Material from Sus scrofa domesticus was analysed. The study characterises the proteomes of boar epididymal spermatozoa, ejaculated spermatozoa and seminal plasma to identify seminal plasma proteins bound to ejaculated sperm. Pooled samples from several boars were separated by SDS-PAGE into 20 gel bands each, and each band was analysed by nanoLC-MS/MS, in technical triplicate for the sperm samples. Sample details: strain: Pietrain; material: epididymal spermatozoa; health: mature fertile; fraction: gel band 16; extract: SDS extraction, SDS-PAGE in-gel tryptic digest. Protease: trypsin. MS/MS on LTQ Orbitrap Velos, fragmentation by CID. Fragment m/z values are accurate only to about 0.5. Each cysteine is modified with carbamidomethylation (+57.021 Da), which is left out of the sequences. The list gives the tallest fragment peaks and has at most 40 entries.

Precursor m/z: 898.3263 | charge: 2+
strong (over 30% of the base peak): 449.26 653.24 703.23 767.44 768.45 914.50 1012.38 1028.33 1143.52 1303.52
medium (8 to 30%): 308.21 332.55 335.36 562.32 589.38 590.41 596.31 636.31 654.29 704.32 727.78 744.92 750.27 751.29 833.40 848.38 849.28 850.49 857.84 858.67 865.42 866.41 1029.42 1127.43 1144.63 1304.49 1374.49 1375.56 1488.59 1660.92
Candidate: FCNACDNFNGM(ox)NCR
Probability correct: 0.99
PTMs: oxidation on M11
Chemical formula: C69H102N24O25S4
Precursor mass error: +2.8 ppm
Intensity explained: 59%
Backbone bonds with an ion: 10 of 13
Peaks accounted for:
| m/z | ion |
|---|---|
| 335.36 | y2 |
| 449.26 | y3 |
| 596.31 | y4 |
| 767.44 | y6 |
| 914.50 | y7 |
| 1028.33 | y8 |
| 1143.52 | y9 |
| 1303.52 | y10 |
| 1374.49 | y11 |
| 1488.59 | y12 |
| 744.92 | y12 2+ |
| 308.21 | b2 |
| 865.42 | b7-NH3 |
| 1012.38 | b8-NH3 |
| 636.31 | b5-NH3 or y5-NH3 |
| 653.24 | y5 or b5 |
| 750.27 | b6-H2O or y6-NH3 |
| 1144.63 | y9 isotope |
| 1304.49 | y10 isotope |